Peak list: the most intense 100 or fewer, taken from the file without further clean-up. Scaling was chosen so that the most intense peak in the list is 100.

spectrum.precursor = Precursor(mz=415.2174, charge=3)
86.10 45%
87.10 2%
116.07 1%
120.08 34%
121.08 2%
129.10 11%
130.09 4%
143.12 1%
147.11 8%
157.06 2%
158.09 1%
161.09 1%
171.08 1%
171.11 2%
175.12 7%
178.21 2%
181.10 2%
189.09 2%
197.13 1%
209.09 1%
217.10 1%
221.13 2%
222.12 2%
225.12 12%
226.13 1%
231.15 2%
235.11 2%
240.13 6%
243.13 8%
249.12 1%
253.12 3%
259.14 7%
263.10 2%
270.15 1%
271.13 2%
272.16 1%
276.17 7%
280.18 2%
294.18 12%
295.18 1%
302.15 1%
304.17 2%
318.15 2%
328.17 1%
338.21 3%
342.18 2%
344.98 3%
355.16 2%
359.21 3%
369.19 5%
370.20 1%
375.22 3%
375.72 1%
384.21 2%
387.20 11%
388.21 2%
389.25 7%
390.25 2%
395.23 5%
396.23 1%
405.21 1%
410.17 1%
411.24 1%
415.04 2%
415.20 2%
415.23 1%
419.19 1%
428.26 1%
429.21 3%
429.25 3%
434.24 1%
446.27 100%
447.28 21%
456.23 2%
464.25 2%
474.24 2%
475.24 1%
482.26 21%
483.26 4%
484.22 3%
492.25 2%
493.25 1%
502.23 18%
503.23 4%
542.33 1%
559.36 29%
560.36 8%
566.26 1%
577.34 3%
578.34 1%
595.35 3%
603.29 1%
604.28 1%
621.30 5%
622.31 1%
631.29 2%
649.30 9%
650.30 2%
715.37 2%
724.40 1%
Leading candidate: [Glu->pyro-Glu]-EKFDFLSTFK
Match confidence: near certain, 99%
PTMs: cyclisation to pyroglutamate on the N-terminus; Calculated monoisotopic mass: 1242.6285 Da; Explained intensity: 48%; Residues the ladder does not order: E1-K2
Peak assignments: y1 +K at 147.11, y2 +F at 294.18, y3 +T at 395.23, y4 +S at 482.26, y5 +L at 595.35, b2 +[Glu->pyro-Glu]-EK at 240.13, b3 +F at 387.20, b4 +D at 502.23, b5 +F at 649.30, y1-H2O at 129.10, y1-NH3 at 130.09, y2-H2O at 276.17, y4-H2O at 464.25, y5-H2O at 577.34, y6-H2O at 724.40, b2-H2O at 222.12, b3-H2O at 369.19, b4-H2O at 484.22, b5-H2O at 631.29, a3 at 359.21, a4 at 474.24, a5 at 621.30, int ST-CO at 161.09, int ST-H2O at 171.08, int ST at 189.09, int TF-CO at 221.13, int FD-CO at 235.11, int TF at 249.12, int FD at 263.10, int FDF at 410.17, imm(L/I) at 86.10, imm(F) at 120.08, imm(L/I) M+1 at 87.10, imm(F) M+1 at 121.08, y2 M+1 at 295.18, b3-H2O M+1 at 370.20, b3 M+1 at 388.21, y3 M+1 at 396.23, a4 M+1 at 475.24, y4 M+1 at 483.26, b4 M+1 at 503.23, y5-H2O M+1 at 578.34, a5 M+1 at 622.31, b5 M+1 at 650.30

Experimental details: The sample was obtained from Borreliella burgdorferi.